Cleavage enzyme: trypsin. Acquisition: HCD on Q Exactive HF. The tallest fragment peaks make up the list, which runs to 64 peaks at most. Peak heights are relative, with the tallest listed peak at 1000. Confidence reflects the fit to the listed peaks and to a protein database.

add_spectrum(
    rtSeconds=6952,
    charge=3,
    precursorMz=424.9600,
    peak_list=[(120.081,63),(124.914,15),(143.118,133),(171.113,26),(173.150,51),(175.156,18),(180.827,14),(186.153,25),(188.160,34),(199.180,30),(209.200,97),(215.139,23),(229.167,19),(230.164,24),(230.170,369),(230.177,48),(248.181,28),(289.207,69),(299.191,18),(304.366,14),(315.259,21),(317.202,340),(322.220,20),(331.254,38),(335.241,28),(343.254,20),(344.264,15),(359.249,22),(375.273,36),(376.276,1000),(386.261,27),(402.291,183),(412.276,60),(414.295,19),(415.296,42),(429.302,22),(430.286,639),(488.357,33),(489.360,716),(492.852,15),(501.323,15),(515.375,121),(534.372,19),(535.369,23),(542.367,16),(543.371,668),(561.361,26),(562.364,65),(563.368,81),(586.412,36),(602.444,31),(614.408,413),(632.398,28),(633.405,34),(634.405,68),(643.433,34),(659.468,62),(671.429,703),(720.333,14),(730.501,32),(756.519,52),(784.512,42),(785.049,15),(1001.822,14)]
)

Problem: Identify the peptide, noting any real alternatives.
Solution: (tmt)-SLLAGLLK(tmt) - 99%

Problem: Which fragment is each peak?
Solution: 376.276 y1 | 489.360 y2 | 602.444 y3 | 659.468 y4 | 730.501 y5 | 317.202 b1 | 430.286 b2 | 543.371 b3 | 614.408 b4 | 671.429 b5 | 784.512 b6 | 359.249 y1-17 | 412.276 b2-18 | 289.207 a1 | 402.291 a2 | 515.375 a3 | 586.412 a4 | 643.433 a5 | 756.519 a6 | 143.118 internal-GL-28 | 171.113 internal-GL | 230.170 cleaved tag